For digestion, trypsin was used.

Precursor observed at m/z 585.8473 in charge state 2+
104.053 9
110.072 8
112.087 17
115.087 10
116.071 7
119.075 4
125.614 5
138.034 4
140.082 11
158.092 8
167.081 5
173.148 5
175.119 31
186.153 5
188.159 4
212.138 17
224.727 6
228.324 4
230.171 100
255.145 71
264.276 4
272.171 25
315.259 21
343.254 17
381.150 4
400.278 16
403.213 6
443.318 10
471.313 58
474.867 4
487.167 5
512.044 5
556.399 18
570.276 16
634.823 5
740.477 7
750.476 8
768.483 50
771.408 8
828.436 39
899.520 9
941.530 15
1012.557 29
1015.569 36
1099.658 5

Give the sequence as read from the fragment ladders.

Precursor neutral mass is 1169.680 Da (m/z 585.8473, charge state 2+).

We read the y series from the C-terminus, starting from water plus a proton (19.018):
y1 175.119: +156.101 = R
y2 272.171: +97.052 = P
y3 403.213: +131.042 = M
y? 771.408: +368.195 = a gap, not read here
y? 828.436: +57.028 = G
Final y -> MH+: 342.25 = L/I with the terminal +229.16

Reading the b ions from the N-terminus, with a proton (1.007) as the start:
b1 343.254: +342.247 = L/I with the terminal +229.16
b2 400.278: +57.024 = G
b3 471.313: +71.035 = A
b? 768.483: +297.170 = a gap, not read here
b? 899.520: +131.037 = M
Difference between MH+ less water and the last b ion: 253.16 = possibly P + R (order not shown)

The steps fix (+229.16)-LGA<gap 297.170>MPR, where a mass stands for residues that they leave open. L = Leu or Ile.

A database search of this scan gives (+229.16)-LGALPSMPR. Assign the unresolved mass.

LPS weighs 297.169, for the gap of 297.170.
Whole peptide: calculated 1169.679 Da, measured 1169.680.

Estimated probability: 0.99
Labelled peaks: 104.053 immonium M; 112.087 immonium R-NH3; 158.092 y1-NH3; 175.119 y1; 230.171 intact tag; 255.145 y2-NH3; 272.171 y2; 315.259 a1; 343.254 b1; 400.278 b2; 403.213 y3; 443.318 a3; 471.313 b3; 570.276 y5-NH3; 750.476 b6-H2O; 768.483 b6; 771.408 y7; 828.436 y8; 899.520 b7